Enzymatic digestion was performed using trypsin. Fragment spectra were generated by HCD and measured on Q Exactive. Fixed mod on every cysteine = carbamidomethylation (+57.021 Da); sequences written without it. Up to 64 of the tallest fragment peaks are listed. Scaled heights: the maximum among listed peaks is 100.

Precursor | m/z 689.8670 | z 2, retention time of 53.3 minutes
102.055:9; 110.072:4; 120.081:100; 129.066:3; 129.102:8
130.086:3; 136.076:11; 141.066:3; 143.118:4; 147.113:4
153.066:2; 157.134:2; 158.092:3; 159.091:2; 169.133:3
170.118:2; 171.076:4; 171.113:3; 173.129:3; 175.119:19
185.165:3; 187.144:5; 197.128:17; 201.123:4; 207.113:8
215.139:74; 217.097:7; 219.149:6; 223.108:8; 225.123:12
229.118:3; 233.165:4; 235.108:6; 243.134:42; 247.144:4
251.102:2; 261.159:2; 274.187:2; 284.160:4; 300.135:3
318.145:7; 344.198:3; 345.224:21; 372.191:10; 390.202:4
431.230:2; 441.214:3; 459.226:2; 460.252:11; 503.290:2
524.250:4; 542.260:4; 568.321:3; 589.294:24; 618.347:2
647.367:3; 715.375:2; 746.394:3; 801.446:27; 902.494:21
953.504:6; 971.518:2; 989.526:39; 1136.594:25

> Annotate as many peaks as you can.
y1 (175.12); y2 (274.19); y3 (345.22); y4 (460.25); y5 (589.29); y7 (801.45); y8 (902.49); y9 (989.53); y10 (1136.59); b2 (243.13); b3 (390.20); y1-NH3 (158.09); y9-H2O (971.52); b2-H2O (225.12); b3-H2O (372.19); b4-H2O (459.23); a1 (102.06); a2 (215.14); internal AV-CO (143.12); internal AV (171.11); internal VE-CO (201.12); internal FS-CO (207.11); internal FS-H2O (217.10); internal VE (229.12); internal LF-CO (233.17); internal FS (235.11); internal LF (261.16); imm(F) (120.08)

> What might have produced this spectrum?
  ELFSTLVEDAVR	0.99

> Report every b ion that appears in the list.
b2 and b3.

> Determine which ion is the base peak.
It is imm(F) at m/z 120.081: the immonium ion of phenylalanine.

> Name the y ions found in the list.
y1, y2, y3, y4, y5, y7, y8, y9 and y10.